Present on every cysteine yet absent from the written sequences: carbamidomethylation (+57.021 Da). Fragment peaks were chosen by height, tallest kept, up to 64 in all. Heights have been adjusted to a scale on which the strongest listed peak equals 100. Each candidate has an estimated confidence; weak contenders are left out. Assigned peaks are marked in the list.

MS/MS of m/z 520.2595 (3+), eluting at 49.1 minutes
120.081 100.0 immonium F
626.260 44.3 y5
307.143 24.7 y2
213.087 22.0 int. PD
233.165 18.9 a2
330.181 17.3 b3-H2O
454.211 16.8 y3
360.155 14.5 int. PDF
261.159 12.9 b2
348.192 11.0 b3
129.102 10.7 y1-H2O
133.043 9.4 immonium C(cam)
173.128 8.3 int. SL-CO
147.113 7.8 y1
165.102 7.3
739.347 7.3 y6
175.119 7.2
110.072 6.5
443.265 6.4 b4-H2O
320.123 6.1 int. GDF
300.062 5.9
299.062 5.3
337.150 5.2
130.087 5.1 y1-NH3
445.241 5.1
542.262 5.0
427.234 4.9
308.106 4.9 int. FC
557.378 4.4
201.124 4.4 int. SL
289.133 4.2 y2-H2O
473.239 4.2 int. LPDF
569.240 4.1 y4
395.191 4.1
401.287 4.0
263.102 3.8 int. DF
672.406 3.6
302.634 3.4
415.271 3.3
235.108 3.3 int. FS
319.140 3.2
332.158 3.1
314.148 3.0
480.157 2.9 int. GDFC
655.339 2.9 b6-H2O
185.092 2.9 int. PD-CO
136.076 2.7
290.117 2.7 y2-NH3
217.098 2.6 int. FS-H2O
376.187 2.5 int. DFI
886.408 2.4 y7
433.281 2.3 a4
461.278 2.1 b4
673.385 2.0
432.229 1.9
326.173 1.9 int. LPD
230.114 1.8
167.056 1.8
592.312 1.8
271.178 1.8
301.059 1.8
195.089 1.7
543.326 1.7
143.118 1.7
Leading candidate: LFSLPDFIGDFCK
ID confidence: confident, 99%
Lower-ranked matches: -
Modifications: only the fixed ones
Theoretical neutral mass: 1557.7538 Da
Precursor mass error: +1.9 ppm
Measured neutral mass: 1557.757 Da
Stretches of unproven order: L1-F2, P5-D6

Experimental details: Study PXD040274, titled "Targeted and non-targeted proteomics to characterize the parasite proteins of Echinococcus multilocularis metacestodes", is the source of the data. Sample organism: Echinococcus multilocularis. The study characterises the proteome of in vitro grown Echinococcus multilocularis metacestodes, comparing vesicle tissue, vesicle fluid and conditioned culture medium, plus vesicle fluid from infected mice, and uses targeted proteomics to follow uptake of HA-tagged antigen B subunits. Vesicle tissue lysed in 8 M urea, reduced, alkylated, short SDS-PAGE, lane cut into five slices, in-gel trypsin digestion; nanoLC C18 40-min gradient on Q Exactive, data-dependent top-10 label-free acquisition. Enzyme: trypsin. Fragmented by HCD.